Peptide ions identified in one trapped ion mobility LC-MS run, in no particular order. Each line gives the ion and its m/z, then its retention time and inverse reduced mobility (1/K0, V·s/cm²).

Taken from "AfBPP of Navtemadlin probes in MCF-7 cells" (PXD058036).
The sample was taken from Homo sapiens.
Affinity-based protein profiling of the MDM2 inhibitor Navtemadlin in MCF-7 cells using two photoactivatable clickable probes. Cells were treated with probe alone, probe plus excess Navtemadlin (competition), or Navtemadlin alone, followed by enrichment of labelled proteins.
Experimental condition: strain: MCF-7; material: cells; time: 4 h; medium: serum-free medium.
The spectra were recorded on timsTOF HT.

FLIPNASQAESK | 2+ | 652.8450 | 9.4 min | 0.974
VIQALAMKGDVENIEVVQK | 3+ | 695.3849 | 13.2 min | 0.942
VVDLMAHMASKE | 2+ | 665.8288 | 9.4 min | 0.971
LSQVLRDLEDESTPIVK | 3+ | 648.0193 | 14.9 min | 0.874
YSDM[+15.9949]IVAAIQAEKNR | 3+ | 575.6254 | 9.4 min | 0.883
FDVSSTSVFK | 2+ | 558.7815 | 11.5 min | 0.858
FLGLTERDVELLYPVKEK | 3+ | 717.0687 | 16.9 min | 0.973
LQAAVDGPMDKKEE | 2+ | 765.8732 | 5.9 min | 1.074
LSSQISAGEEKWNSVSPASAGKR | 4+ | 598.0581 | 8.4 min | 0.879
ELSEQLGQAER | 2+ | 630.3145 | 6.7 min | 0.898
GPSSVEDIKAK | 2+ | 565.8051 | 4.2 min | 0.882
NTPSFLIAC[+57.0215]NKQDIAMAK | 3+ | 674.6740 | 11.5 min | 0.872
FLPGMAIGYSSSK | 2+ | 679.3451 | 13.1 min | 0.950
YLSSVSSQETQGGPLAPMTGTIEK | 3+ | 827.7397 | 13.8 min | 0.931
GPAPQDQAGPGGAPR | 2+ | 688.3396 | 3.8 min | 0.907
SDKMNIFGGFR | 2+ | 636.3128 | 11.7 min | 0.923
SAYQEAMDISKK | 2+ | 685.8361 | 7.4 min | 0.978
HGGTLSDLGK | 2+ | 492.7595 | 5.1 min | 0.856
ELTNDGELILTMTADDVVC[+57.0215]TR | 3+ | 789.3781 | 20.3 min | 1.071
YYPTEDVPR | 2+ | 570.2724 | 7.3 min | 0.925
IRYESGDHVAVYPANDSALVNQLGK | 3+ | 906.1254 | 11.5 min | 1.006
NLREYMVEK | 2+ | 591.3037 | 7.5 min | 0.915
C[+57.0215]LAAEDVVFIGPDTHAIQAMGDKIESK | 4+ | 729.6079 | 16.8 min | 0.964